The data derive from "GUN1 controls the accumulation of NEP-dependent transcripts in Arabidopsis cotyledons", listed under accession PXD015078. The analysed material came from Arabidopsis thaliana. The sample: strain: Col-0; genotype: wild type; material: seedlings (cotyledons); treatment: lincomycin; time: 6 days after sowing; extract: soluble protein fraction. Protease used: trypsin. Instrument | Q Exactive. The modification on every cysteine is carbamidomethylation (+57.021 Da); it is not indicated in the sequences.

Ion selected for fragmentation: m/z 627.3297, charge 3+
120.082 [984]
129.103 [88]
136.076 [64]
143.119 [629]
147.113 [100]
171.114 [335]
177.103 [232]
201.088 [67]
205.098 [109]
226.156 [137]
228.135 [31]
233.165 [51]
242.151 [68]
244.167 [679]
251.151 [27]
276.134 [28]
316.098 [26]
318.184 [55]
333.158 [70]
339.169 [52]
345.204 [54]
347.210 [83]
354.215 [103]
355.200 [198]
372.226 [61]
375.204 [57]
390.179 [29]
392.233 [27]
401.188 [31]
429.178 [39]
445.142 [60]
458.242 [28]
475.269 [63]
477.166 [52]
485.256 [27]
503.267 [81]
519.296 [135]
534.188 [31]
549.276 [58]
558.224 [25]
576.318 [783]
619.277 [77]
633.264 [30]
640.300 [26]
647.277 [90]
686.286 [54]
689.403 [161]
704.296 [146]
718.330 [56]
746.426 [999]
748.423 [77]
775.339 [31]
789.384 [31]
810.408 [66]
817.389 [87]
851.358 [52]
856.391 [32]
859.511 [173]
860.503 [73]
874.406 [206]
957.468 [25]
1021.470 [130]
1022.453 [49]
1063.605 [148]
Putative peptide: AVAEEM(ox)GIGFLGIGFQPK, 99%
Mods: oxidation on M6 | Molecular formula: C86H134N20O25S | Theoretical neutral mass: 1878.9550 Da | Error: +6.5 ppm | Neutral mass: 1878.967 Da
Peak annotations: immonium F 120.082 | y1-H2O 129.103 | a2 143.119 | y1 147.113 | b2 171.114 | internal GF-CO 177.103 | internal AE 201.088 | internal GF 205.098 | y2-H2O 226.156 | internal GIG 228.135 | b3 242.151 | y2 244.167 | internal FQ 276.134 | internal IGF 318.184 | internal GFQ 333.158 | y6²⁺ 345.204 | y3-H2O 354.215 | y3-NH3 355.200 | y3 372.226 | internal GIGF 375.204 | internal AEEM(ox) 477.166 | y4 519.296 | y5 576.318 | a6 619.277 | b7-CH4SO 640.300 | b6 647.277 | b7-H2O 686.286 | y6 689.403 | b7 704.296 | y7 746.426 | a8 789.384 | b9-CH4SO 810.408 | b8 817.389 | b9-H2O 856.391 | y8 859.511 | b9 874.406 | b10-CH4SO 957.468 | b10 1021.470 | y10 1063.605